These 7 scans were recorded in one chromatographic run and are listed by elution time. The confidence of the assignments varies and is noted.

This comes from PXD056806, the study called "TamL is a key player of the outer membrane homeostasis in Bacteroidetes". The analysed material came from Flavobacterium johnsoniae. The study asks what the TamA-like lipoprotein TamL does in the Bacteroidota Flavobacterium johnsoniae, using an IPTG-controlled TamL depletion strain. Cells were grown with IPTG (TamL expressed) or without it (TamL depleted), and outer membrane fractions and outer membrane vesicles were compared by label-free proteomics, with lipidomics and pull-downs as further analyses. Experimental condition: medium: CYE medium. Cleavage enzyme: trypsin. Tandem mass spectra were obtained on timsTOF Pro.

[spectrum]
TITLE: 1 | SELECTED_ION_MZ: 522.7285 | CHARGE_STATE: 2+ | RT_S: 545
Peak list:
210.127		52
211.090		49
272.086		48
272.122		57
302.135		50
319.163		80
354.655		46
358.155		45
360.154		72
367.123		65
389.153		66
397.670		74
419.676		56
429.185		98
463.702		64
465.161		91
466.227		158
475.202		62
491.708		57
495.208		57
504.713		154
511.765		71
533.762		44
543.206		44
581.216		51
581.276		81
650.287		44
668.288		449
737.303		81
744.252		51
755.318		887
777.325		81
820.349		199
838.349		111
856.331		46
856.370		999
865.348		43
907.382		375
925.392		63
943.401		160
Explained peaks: 319.16 (y3 +DGK) | 466.23 (y4 +F) | 668.29 (y6 +SD) | 755.32 (y7 +S) | 856.37 (y8 +T) | 943.40 (y9 +S) | 302.14 (y3-NH3) | 650.29 (y6-H2O) | 737.30 (y7-H2O) | 838.35 (y8-H2O) | 419.68 (y8-H2O++) | 925.39 (y9-H2O) | 272.12 (b3-H2O) | 465.16 (int. SDFD)
Top hit: TSTSSDFDGK (high)
PTMs: none; Elemental formula: C42H65N11O20; From protein: SusC-like TonB-dependent receptor (Fjoh_2043, A5FI95); Order taken from the database: S5-D6, D8-K10

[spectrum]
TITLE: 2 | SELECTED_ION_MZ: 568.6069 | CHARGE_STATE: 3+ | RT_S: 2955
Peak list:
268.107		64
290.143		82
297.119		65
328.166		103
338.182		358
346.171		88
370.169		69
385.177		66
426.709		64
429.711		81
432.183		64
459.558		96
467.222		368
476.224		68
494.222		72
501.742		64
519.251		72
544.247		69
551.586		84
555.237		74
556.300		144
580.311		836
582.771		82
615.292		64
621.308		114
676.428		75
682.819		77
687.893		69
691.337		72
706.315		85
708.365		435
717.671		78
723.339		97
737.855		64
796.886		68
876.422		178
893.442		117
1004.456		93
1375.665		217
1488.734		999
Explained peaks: 338.18 (y2 +YR) | 467.22 (y3 +E) | 580.31 (y4 +L) | 708.37 (y5 +Q) | 893.44 (y7 +GQ) | 519.25 (y9++ +GS) | 691.34 (y5-NH3) | 346.17 (y5-NH3++) | 876.42 (y7-NH3) | 706.32 (b6-H2O)
Top hit: EKDFFGSGQQLEYR (fairly high)
PTMs: none; Elemental formula: C76H110N20O25; Order taken from the database: E1-F5, G6-S7, G8-Q9, Y13-R14

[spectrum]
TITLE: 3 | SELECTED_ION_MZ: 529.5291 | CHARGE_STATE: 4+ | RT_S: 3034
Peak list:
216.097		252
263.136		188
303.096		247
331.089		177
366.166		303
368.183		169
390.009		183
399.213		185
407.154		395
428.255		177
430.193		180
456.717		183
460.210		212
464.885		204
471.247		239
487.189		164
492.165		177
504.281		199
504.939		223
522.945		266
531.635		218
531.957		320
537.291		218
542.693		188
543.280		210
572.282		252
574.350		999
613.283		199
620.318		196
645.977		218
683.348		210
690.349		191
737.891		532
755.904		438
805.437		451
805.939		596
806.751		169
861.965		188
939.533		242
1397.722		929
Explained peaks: 574.35 (y5) | 939.53 (y8 +DHI) | 620.32 (y10++ +HY) | 1397.72 (y12 +SA) | 755.90 (y13++ +L) | 504.28 (y13+++) | 805.44 (y14++ +V) | 537.29 (y14+++) | 407.15 (b3 +NEY) | 543.28 (y9-NH3++) | 690.35 (y12-H2O++) | 216.10 (a2) | 263.14 (int. YV) | 805.94 (y14++ iso1)
Top hit: NEYVVLSAHYDHIGIEKK (fairly high)
PTMs: none; Elemental formula: C96H147N25O29; Order taken from the database: N1-Y3, S7-A8, H9-Y10, D11-I13, G14-K18

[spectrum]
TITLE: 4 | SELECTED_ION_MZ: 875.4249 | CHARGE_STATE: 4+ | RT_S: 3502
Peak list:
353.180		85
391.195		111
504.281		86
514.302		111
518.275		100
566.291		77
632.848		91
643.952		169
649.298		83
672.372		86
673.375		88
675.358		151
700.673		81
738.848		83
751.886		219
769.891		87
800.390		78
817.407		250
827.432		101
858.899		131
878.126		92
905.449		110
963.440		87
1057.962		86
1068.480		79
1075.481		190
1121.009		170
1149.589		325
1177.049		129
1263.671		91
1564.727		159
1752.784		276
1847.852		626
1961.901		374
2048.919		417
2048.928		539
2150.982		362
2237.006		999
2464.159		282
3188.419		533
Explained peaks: 518.28 (y4) | 1847.85 (y16) | 1961.90 (y17 +N) | 2048.93 (y18 +S) | 1075.48 (y19++ +T) | 2237.01 (y20 +S) | 2464.16 (y22 +NI) | 514.30 (b5) | 672.37 (b7 +SA) | 1149.59 (b11) | 675.36 (b13++ +IS) | 738.85 (y12-H2O++) | 905.45 (b9-NH3) | 566.29 (b11-H2O++) | 817.41 (b16-H2O++) | 1177.05 (b23-NH3++) | 391.20 (int. YLN) | 504.28 (int. YLNI)
Top hit: TKNAVSASYLNISTSNPGQAPMHYGYVEYAHK (fairly high)
PTMs: none; Elemental formula: C155H232N42O49S; From protein: YaiO beta-barrel domain-containing protein (Fjoh_3923, A5FCY8); Order taken from the database: T1-V5, S6-A7, S8-L10, P17-E28, Y29-K32

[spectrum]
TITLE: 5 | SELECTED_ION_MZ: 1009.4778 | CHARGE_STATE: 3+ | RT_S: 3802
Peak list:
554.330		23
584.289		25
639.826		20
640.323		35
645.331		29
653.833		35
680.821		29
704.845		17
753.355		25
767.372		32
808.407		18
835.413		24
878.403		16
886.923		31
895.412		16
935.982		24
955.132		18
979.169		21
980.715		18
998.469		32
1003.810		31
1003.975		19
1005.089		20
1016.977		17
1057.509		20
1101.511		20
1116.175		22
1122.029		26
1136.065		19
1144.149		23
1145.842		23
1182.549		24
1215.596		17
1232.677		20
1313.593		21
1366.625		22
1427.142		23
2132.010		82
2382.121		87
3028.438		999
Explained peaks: 645.33 (y5) | 808.41 (y6 +Y) | 895.41 (y7 +S) | 753.36 (y12++) | 639.83 (b11++) | 2132.01 (b18) | 2382.12 (b20 +SY) | 878.40 (y7-NH3) | 1057.51 (b18-H2O++) | 1101.51 (b19-NH3++) | 1182.55 (b20-H2O++) | 1003.81 (parent-NH3+++)
Top hit: APEQKPHVYDIENFTFSQSYNQVER (low)

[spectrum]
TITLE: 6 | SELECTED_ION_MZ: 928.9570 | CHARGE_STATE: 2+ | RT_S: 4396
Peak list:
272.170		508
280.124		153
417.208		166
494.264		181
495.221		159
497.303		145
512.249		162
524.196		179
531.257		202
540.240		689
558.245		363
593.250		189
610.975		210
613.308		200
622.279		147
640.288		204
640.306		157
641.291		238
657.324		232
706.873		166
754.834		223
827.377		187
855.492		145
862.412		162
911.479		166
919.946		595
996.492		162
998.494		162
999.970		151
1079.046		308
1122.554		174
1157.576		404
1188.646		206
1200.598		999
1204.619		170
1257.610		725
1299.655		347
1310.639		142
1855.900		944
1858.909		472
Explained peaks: 494.26 (y4) | 996.49 (y9) | 1200.60 (y11 +GF) | 1299.66 (y12 +V) | 706.87 (y13++ +I) | 558.25 (b5) | 657.32 (b6 +V) | 540.24 (b5-H2O) | 640.29 (b6-NH3) | 919.95 (parent-H2O++)
Top hit: ENSNIVGFSLSNTFEAK (fairly high)
PTMs: none; Elemental formula: C81H125N21O29; Order taken from the database: E1-N4, G7-F8, S9-T13, F14-K17

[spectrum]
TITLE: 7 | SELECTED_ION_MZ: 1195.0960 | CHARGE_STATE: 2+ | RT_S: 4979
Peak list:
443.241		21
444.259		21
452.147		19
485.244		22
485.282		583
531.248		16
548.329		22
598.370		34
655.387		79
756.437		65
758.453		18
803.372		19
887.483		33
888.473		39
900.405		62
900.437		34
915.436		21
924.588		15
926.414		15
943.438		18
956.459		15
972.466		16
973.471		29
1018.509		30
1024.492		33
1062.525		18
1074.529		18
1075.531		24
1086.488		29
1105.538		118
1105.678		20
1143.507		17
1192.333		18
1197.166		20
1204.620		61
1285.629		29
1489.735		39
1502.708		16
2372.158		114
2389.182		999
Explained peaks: 485.28 (y4) | 598.37 (y5 +I) | 655.39 (y6 +G) | 756.44 (y7 +T) | 887.48 (y8 +M) | 1018.51 (y9 +M) | 1105.54 (y10 +S) | 1204.62 (y11 +V) | 1489.74 (y14 +ADV) | 1024.49 (y19++) | 443.24 (b4) | 900.44 (b8) | 1086.49 (b10 +AD) | 1502.71 (b14) | 2389.18 (parent)
Top hit: IEVTEDNVADVVSMMTGIPVNR (high)
PTMs: none; Elemental formula: C100H169N27O36S2; Order taken from the database: I1-V3, E5-V8, A9-D10, P19-R22